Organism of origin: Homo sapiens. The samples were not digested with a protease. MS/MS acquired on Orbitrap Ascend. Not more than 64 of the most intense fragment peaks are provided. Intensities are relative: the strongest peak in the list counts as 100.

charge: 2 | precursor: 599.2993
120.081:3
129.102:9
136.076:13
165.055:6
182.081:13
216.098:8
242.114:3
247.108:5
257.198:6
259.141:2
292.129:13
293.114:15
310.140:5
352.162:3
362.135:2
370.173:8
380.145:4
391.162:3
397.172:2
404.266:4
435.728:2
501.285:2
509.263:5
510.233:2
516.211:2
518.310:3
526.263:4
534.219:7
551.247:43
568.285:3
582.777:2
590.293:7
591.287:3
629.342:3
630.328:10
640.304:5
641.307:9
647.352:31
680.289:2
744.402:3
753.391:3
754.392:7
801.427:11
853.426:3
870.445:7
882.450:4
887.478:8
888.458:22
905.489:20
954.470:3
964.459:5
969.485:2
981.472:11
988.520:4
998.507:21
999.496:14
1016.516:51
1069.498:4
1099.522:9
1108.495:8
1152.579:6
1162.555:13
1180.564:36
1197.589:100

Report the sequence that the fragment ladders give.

The precursor is at m/z 599.2993, its charge is 2+, and its neutral mass is 1196.584 Da.

y series, C-terminal end first, starting from the mass of water plus a proton (19.018):
y1 182.081: +163.063 = Y
y2 310.140: +128.059 = Q
y3 397.172: +87.032 = S
y5 551.247: +154.075 = a gap that could be G + P
y6 680.289: +129.042 = E
y? 1069.498: +389.209 = unidentified residues
MH+ exceeds the last y ion by 128.09, corresponding to K

The b series is read from the N-terminus and starts from a proton (1.007):
b2 257.198: +256.191 = maybe K + K
b3 404.266: +147.068 = F
b4 518.310: +114.044 = N
b5 647.352: +129.042 = E
b6 744.402: +97.050 = P
b7 801.427: +57.025 = G
b8 888.458: +87.031 = S
b9 1016.516: +128.058 = Q
How far from the last b ion to MH+ minus water? 163.06 = Y

b 257.198 plus y 1069.498 differs from the neutral mass plus two protons by 128.10 = K

The match is the peptide KKFNEPGSQY. Its calculated mass is 1196.583 Da.

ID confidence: secure
Matched peaks:
  120.08 imm. F
  136.08 imm. Y
  182.08 y1
  216.10 int. SQ
  242.11 int. PGS
  257.20 b2
  292.13 y2-H2O
  293.11 y2-NH3
  310.14 y2
  370.17 int. PGSQ
  380.15 y3-NH3
  391.16 int. FNE
  397.17 y3
  404.27 b3
  435.73 b8-H2O²⁺
  501.29 b4-NH3
  518.31 b4
  534.22 y5-NH3
  551.25 y5
  590.29 parent-H2O²⁺
  629.34 b5-H2O
  630.33 b5-NH3
  647.35 b5
  680.29 y6
  744.40 b6
  801.43 b7
  870.45 b8-H2O
  888.46 b8
  988.52 a9
  998.51 b9-H2O
  999.50 b9-NH3
  1016.52 b9
  1069.50 y9
  1197.59 parent